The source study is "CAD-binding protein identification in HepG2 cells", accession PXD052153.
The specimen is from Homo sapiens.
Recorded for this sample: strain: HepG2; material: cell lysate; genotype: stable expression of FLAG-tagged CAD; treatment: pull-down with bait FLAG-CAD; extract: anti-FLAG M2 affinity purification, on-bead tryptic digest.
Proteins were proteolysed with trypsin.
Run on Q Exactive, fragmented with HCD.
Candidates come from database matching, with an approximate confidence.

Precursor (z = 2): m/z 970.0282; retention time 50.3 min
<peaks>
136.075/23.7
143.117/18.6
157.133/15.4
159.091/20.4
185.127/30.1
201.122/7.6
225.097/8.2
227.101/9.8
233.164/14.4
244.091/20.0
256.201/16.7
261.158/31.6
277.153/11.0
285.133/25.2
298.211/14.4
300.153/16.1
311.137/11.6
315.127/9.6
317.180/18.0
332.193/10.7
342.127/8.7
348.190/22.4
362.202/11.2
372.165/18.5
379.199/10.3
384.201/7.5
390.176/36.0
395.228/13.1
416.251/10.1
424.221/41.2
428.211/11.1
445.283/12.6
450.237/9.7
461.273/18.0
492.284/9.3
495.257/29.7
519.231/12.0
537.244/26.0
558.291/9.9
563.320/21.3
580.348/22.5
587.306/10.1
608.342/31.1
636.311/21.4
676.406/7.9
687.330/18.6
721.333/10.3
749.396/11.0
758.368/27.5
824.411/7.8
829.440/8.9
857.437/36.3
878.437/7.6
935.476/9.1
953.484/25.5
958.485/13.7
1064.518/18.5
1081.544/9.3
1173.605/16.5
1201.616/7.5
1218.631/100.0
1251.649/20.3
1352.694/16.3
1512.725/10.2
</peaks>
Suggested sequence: LFYLALPPTVYEAVTKN
Confidence in the match: fairly high, 90%
Mods: none; Formula: C94H143N19O25; Matched intensity: 37%; Bond coverage: 7 of 16; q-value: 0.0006; Protein match: Glucose-6-phosphate 1-dehydrogenase (G6PD, P11413); Measured neutral mass: 1938.042 Da; Cleavage: one end was not made by the enzyme
Annotated peaks:
  136.075 Y immonium
  233.164 a2
  261.158 b2
  298.211 internal LAL
  300.153 internal EAV
  348.190 internal YLA
  362.202 y3
  395.228 internal PPTV
  424.221 b3
  461.273 y4
  495.257 internal FYLA
  558.291 internal PPTVY
  580.348 a5
  608.342 b5
  687.330 internal PPTVYE
  824.411 y7
  1218.631 y11